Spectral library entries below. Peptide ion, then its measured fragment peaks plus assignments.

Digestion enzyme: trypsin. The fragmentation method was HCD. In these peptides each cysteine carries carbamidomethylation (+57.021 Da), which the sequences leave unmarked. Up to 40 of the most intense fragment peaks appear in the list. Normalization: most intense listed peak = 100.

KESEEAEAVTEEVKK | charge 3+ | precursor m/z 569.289
120.081 13
127.087 14
129.066 20
129.103 100 y1-H2O
130.050 10
130.087 14 y1-NH3
136.076 29
147.113 15 y1
175.119 33
185.165 65
195.074 10
199.181 13
201.087 11
213.088 9
213.160 30
215.139 16
226.119 10
228.171 9
231.097 20
240.098 30
241.081 15
243.134 10
258.108 16
259.091 9
275.208 20 y2
360.141 23
368.157 10
537.290 9
553.257 11
591.300 12
603.263 9 b5
608.331 39
617.288 13
674.298 15 b6
733.411 24 y6
746.858 9
803.336 13 b7
865.427 9
874.383 11 b8
994.470 10
Reliability: 99%

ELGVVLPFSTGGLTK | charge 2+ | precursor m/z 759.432
120.081 27 immonium F
127.087 25
129.102 92 y1-H2O
130.065 14
136.076 26
147.113 14 y1
157.097 21 internal-GV
159.092 24
175.120 18
185.165 13 internal-VL-CO
197.129 41
211.144 18 internal-LP
213.159 14 internal-VL
215.139 86 a2
217.134 24 internal-PF-CO
225.123 89 b2-H2O
229.117 12
243.133 44 b2
245.128 22 internal-PF
248.160 21 y2
254.150 36
256.165 33 internal-GVV
270.181 17 internal-LGV
282.144 20 b3-H2O
300.155 56 b3
332.160 17 internal-PFS
353.218 73
371.229 30 a4
381.214 38 b4-H2O
399.224 30 b4
418.266 15 y4
475.287 24 y5
576.334 17 y6
632.340 23
663.369 35 y7
810.436 12 y8
889.478 12 y9-H2O
907.489 100 y9
1020.571 28 y10
1119.649 14 y11
Reliability: 99%